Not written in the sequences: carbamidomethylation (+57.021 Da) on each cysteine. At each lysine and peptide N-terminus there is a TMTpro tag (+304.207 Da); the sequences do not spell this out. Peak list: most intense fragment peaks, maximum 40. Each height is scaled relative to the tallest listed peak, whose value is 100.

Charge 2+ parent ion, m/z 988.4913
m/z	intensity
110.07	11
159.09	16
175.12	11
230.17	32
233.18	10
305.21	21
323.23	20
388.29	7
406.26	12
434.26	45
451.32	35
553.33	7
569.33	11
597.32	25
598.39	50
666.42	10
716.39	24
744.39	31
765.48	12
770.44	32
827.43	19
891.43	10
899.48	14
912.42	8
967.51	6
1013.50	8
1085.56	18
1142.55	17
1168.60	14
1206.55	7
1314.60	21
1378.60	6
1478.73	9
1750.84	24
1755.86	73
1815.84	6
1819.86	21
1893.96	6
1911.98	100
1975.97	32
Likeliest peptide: EYFM(ox)WEGDFK (99%)
Elemental formula: C81[13C]14H132N14[15N]4O25S; Calculated mass: 1974.9683 Da; Precursor error: -0.1 ppm; Matched intensity: 57%; Bonds covered: 8 of 9; Precursor neutral mass: 1974.968 Da
Peak identities: {"immonium W": 159.09, "intact tag": 305.21, "a1": 406.26, "b1": 434.26, "y1": 451.32, "a2": 569.33, "b2": 597.32, "y2": 598.39, "a3": 716.39, "b3": 744.39, "y4": 770.44, "b4-CH4SO": 827.43, "b4": 891.43, "y5": 899.48, "b5-CH4SO": 1013.50, "y6": 1085.56, "b6-CH4SO": 1142.55, "y7-CH4SO": 1168.60, "b6": 1206.55, "b8-CH4SO": 1314.60, "b8": 1378.60, "y9-CH4SO": 1478.73, "p": 1975.97}

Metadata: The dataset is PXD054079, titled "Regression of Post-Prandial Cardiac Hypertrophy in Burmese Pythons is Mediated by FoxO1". Sample origin: Python bivittatus. Experimental condition: material: heart ventricle tissue; mixed: pooled feeding timepoints (TMT multiplex). The peptides result from digestion with trypsin. Source instrument: Q Exactive HF-X. These are deconvoluted peaks, so an ion of higher charge, the precursor included, can appear at its 1+ m/z.